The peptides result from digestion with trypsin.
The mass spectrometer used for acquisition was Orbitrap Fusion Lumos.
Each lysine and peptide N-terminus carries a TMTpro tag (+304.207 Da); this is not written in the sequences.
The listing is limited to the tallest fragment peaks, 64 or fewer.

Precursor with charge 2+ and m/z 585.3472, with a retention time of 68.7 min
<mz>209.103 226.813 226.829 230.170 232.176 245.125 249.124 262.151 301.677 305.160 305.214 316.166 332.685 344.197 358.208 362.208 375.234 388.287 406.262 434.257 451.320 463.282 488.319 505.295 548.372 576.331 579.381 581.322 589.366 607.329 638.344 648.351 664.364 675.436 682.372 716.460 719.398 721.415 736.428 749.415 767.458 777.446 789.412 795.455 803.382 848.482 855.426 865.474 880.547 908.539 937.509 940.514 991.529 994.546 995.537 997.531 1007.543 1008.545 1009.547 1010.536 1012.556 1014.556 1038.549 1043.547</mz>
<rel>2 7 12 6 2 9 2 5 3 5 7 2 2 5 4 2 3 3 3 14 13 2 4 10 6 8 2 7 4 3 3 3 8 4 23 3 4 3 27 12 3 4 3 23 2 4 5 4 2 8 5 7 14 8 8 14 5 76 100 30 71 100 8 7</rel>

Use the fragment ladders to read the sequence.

The precursor's neutral mass is 1168.680 Da, given m/z 585.3472 and charge 2+.

y series (read from the C-terminus; start 19.018, water plus a proton):
y2 262.151: +243.133 = possibly R + S (order not shown)
y3 375.234: +113.083 = L/I
y4 488.319: +113.085 = L/I
y5 589.366: +101.047 = T
y6 736.428: +147.062 = F
Spacing between the final y ion and MH+: 433.26 = E with the terminal +304.21

b series from the N-terminal end, starting value H+ (1.007):
b1 434.257: +433.250 = E with the terminal +304.21
b2 581.322: +147.065 = F
b3 682.372: +101.050 = T
b4 795.455: +113.083 = L/I
b5 908.539: +113.084 = L/I
From the last b ion up to MH+ less water: 243.14 = possibly R + S (order not shown)

So far the sequence reads EFTLL(243.133 Da), with masses in place of the unread parts. Each L may be isoleucine.

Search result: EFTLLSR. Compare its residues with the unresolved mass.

243.133 = SR (calculated 243.133)
The peptide's calculated mass is 1168.678 Da.

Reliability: 0.99
Assigned peaks: 262.151 (y2); 375.234 (y3); 488.319 (y4); 589.366 (y5); 736.428 (y6); 434.257 (b1); 581.322 (b2); 682.372 (b3); 795.455 (b4); 908.539 (b5); 245.125 (y2-NH3); 358.208 (y3-NH3); 664.364 (b3-H2O); 777.446 (b4-H2O); 406.262 (a1); 767.458 (a4); 880.547 (a5); 344.197 (int. FTL-H2O); 362.208 (int. FTL); 305.214 (intact tag)